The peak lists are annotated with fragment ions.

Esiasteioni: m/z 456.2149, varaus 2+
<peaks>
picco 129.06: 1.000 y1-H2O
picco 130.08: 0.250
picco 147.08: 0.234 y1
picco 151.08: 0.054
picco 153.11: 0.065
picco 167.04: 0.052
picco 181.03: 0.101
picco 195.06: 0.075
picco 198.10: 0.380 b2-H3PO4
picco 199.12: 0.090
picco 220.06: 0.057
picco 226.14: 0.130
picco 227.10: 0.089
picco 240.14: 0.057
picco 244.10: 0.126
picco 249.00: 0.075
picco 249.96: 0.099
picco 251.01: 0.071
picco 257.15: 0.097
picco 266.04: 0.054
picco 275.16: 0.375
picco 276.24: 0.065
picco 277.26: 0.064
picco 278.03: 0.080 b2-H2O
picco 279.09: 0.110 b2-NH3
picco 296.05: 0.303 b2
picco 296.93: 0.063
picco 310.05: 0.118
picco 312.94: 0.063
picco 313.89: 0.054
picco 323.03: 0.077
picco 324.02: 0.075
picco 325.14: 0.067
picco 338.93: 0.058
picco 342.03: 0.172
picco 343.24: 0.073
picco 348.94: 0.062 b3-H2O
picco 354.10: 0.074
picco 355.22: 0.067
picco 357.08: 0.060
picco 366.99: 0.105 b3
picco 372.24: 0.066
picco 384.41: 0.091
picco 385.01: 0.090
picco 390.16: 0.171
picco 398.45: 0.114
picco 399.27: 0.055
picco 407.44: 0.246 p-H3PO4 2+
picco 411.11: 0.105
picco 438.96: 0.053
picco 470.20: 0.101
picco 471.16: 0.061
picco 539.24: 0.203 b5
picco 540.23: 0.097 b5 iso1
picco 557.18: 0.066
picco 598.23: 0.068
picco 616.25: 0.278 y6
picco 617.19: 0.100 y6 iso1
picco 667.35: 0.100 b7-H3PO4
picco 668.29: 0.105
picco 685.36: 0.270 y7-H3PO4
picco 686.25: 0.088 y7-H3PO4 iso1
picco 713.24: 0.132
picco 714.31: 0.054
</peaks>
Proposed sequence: QS[Phospho]ADGLLK
Reliability: 90%
Lower-ranked matches: LLQDS[Phospho]QK - 5%
Molecular formula: C35H63N10O16P
Calculated mass: 910.4161 Da
Mass error: -0.9 ppm
Share of listed intensity explained: 45%
Residues the ladder does not order: Q1-S2, D4-G5

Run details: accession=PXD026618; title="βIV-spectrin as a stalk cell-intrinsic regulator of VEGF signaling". Material from Mus musculus was analysed. Conditions of this sample: material: endothelial cells; extract: phosphopeptide enrichment, Fe-NTA. The data come from Orbitrap Fusion Lumos. The fragment scans are low resolution (about ±0.5 m/z).